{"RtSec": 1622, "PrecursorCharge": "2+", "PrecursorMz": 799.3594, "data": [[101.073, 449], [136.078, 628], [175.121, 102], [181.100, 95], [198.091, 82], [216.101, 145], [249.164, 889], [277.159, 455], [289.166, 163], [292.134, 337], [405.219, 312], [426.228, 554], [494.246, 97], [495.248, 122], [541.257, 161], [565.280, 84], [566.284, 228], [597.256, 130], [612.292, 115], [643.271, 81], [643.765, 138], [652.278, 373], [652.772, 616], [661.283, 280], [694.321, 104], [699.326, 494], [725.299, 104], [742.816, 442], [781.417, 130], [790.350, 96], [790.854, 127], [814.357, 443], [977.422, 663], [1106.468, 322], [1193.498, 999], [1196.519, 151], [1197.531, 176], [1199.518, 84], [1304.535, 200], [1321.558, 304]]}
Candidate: IYQSEYDSADHNR (confident)
Monoisotopic mass: 1596.6805 Da | Mass error: +14.9 ppm | Cleavages seen: 12 of 12 | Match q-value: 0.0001 | Protein match: Glutaminase (glsA, A0A1D2KID4) | Species: Brochothrix thermosphacta | Observed mass: 1596.704 Da | Residues whose order the peaks leave open: none
Peak annotations:
ion	m/z
Q immonium	101.073
Y immonium	136.078
y1	175.121
internal QS-H2O	198.091
internal QS	216.101
a2	249.164
b2	277.159
y2	289.166
internal YQ	292.134
b3	405.219
y3	426.228
y4	541.257
y10^2+	597.256
y5	612.292
y11-H2O^2+	652.278
y11-NH3^2+	652.772
y11^2+	661.283
y6	699.326
y12^2+	742.816
precursor-H2O^2+	790.350
precursor-H2O^2+ isotope	790.854
y7	814.357
y8	977.422
y9	1106.468
y10	1193.498
y11-NH3	1304.535
y11	1321.558

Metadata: Conditions of this sample: material: bacterial cells; medium: meat simulation medium; time: exponential growth phase. Protein digestion was performed with trypsin. The instrument in this experiment was Q Exactive HF-X; ions were fragmented by HCD.